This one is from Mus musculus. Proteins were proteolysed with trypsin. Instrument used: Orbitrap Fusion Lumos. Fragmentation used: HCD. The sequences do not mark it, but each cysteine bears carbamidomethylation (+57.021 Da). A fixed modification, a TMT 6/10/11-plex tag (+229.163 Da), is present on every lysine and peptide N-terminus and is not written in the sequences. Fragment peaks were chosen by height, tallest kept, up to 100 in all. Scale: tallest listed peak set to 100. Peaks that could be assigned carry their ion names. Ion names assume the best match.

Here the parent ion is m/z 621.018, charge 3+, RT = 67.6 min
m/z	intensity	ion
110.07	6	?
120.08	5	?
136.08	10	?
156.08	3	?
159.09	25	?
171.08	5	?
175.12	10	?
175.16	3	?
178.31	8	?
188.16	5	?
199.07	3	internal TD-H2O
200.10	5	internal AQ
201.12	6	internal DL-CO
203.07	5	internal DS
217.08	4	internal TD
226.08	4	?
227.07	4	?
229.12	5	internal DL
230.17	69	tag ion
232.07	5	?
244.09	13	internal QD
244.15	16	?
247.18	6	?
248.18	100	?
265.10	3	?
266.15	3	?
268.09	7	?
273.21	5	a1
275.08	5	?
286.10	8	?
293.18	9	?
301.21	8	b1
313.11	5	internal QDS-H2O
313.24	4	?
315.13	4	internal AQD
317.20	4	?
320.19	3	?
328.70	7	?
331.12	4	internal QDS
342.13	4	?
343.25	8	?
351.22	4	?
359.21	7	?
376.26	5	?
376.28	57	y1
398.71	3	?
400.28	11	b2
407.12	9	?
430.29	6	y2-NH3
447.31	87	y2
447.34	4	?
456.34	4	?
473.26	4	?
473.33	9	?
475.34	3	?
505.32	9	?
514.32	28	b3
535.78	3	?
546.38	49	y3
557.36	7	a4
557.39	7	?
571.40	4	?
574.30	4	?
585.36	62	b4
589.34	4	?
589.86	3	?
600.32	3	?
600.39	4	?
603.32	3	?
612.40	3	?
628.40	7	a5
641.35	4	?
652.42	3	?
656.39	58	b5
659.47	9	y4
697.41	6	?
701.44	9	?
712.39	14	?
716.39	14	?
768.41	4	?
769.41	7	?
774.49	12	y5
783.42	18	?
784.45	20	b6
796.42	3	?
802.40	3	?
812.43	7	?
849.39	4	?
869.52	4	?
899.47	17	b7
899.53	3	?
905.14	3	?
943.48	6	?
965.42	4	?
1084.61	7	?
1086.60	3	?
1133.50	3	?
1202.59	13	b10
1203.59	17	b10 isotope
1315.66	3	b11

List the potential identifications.
AVNAAQDSTDLVAK
Certainty: very high